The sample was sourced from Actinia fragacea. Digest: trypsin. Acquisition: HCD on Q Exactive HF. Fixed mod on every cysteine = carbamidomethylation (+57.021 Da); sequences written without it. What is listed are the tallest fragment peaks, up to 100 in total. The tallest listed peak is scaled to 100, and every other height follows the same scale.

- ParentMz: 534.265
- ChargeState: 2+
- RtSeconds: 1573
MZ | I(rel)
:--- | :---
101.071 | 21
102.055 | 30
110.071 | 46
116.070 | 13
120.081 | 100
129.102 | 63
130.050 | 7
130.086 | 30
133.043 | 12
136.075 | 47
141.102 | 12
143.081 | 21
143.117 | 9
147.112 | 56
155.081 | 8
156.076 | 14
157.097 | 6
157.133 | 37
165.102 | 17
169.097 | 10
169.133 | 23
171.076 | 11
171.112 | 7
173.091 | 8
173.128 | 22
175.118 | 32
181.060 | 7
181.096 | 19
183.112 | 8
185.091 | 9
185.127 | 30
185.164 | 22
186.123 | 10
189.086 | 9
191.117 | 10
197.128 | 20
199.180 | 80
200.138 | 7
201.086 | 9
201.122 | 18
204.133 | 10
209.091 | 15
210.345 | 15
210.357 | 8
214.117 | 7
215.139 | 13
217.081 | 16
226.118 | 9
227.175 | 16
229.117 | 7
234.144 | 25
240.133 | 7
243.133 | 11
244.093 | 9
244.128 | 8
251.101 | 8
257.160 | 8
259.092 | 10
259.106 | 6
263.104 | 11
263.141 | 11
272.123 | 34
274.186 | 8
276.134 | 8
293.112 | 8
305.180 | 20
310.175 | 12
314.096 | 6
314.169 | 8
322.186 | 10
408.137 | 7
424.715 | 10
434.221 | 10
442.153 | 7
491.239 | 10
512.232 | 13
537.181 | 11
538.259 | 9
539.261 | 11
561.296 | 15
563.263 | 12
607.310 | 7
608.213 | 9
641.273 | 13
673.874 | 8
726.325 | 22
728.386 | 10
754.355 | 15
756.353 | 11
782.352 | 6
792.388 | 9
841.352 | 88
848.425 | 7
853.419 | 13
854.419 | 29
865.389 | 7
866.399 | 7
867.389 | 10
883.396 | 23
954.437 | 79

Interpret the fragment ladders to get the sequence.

The precursor ion (m/z 534.265, charge 2+) has a neutral mass of 1066.515 Da.

The y series goes from the C-terminus, and its starting value is water plus a proton (19.018):
y1 147.112: +128.094 = K
y2 234.144: +87.032 = S
y3 305.180: +71.036 = A
y4 434.221: +129.041 = E
y5 563.263: +129.042 = E
y6 726.325: +163.062 = Y
y7 841.352: +115.027 = D
y8 954.437: +113.085 = L/I
Spacing between the final y ion and MH+: 113.09 = L/I

The sequence assigned to this spectrum is ILDYEEASK, and its computed mass is 1066.518 Da. The steps do not tell L from I, so the letters chosen there are not shown by the ladders.

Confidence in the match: secure
Peak assignments:
- 147.112: y1
- 234.144: y2
- 305.180: y3
- 434.221: y4
- 563.263: y5
- 726.325: y6
- 841.352: y7
- 954.437: y8
- 227.175: b2
- 129.102: y1-H2O
- 130.086: y1-NH3
- 199.180: a2
- 408.137: internal DYE
- 537.181: internal DYEE
- 102.055: immonium E
- 136.075: immonium Y